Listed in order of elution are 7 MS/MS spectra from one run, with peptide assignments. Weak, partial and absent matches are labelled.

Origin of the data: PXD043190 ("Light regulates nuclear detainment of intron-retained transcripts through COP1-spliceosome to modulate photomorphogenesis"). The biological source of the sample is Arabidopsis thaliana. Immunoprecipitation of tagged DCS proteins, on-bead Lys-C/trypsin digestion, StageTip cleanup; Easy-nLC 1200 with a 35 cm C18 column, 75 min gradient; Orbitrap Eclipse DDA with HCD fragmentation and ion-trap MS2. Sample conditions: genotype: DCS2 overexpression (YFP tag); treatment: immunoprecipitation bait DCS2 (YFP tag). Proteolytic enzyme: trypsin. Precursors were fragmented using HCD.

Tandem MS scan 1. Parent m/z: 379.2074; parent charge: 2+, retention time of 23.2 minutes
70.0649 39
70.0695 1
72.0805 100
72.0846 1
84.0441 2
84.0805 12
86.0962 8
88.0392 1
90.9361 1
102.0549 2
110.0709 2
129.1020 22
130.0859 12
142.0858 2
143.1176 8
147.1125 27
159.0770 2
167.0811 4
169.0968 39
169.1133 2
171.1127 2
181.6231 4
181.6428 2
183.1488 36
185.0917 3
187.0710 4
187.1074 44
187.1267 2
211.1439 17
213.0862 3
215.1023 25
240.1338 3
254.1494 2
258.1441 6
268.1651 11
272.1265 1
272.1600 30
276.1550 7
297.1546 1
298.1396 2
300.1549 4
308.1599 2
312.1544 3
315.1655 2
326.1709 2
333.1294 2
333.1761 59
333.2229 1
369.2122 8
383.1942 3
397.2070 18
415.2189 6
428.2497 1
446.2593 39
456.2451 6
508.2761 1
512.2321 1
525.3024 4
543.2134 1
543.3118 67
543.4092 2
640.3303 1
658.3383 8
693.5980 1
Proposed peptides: {"VDPLGEK": 0.95}
Explained peaks:
ion	m/z
Imm-V	72.08
y5	543.31
y3	333.18
a2	187.11
y4	446.26
Imm-P	70.06
int(PL-CO)	183.15
y5++	272.16
y1	147.11
b2	215.10
y1-H2O	129.10
int(PLGE)	397.21
int(PL)	211.14
Imm-K-NH3	84.08
y1-NH3	130.09
int(PLG)	268.17
Imm-L/I	86.10
int(LG-CO)	143.12
y6	658.34
y2	276.16
y2-H2O	258.14
int(GE)	187.07
y5-H2O	525.30
int(LGE)	300.15
int(DP-CO)	185.09
int(DP)	213.09
b3	312.15
int(DPLG)	383.19
Imm-E-H2O	84.04
Imm-E	102.05
y3-H2O	315.17
int(GE-CO)	159.08
int(DPL)	326.17
int(LG)	171.11
Imm-D	88.04
y4-H2O	428.25
y6-H2O	640.33

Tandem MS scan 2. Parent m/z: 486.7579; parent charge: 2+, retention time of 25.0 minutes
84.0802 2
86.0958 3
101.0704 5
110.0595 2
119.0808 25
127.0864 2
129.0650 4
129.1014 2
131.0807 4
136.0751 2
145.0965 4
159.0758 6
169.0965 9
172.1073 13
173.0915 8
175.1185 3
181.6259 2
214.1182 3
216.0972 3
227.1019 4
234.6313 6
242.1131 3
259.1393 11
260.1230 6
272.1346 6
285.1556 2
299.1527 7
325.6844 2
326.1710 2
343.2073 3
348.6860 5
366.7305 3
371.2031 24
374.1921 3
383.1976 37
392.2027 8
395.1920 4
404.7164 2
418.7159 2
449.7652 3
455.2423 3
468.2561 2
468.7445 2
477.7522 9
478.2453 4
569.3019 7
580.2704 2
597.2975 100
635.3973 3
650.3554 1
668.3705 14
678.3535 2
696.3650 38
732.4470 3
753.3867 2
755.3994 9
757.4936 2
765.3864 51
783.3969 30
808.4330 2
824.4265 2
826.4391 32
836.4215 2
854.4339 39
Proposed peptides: no confident match

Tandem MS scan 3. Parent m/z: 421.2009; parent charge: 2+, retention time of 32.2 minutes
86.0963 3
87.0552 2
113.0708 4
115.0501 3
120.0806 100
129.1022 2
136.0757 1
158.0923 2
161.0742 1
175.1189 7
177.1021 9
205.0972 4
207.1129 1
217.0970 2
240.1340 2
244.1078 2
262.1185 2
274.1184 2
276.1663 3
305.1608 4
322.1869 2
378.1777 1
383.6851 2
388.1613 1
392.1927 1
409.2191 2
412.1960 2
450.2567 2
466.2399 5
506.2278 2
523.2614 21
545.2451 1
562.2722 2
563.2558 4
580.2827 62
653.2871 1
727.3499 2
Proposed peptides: no peptide assigned

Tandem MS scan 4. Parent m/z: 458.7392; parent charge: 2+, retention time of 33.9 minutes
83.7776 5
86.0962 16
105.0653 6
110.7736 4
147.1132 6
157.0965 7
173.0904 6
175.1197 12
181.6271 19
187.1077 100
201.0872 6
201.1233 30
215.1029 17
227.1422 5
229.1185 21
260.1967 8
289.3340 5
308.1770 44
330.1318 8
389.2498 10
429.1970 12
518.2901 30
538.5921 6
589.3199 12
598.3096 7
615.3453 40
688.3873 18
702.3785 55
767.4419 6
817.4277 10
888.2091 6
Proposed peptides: {"DVSPETLR": 0.90}
Explained peaks:
ion	m/z
a2	187.11
y6	702.38
y5++	308.18
y5	615.35
y4	518.29
b2	215.10
Imm-L/I	86.10
y1	175.12
y3	389.25

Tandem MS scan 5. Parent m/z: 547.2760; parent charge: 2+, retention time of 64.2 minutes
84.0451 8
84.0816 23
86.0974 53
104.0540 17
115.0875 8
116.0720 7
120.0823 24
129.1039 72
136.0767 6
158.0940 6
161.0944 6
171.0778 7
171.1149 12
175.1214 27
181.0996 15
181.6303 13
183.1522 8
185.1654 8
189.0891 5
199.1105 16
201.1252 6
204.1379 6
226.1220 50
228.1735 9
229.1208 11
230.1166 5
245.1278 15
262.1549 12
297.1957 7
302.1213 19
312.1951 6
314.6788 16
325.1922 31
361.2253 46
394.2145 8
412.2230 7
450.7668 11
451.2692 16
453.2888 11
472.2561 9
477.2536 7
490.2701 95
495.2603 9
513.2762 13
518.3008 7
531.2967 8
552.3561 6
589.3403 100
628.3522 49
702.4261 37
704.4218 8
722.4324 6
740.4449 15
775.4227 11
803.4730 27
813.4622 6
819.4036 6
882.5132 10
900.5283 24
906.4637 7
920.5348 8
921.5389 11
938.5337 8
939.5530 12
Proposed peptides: unassigned

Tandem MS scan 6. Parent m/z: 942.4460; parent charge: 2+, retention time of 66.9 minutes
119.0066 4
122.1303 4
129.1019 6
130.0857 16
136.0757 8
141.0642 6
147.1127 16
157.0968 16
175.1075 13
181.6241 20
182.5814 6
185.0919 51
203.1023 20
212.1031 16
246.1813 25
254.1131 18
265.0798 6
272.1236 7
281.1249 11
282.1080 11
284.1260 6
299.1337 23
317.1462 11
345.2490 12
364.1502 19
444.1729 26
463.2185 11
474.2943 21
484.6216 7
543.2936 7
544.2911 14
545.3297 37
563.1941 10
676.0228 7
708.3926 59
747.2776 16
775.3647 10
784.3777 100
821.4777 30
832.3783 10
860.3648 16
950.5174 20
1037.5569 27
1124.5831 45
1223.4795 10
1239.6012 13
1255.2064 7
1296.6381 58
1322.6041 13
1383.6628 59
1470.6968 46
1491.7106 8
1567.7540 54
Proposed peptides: no peptide assigned

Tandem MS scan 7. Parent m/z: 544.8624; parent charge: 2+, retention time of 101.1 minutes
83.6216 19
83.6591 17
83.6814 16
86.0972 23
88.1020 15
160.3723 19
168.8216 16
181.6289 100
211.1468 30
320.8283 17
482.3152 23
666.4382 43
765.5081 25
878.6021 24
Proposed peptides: {"IPLVALPIPR": 0.90}
Explained peaks:
ion	m/z
y6	666.44
b2	211.15
y7	765.51
y4	482.32
Imm-L/I	86.10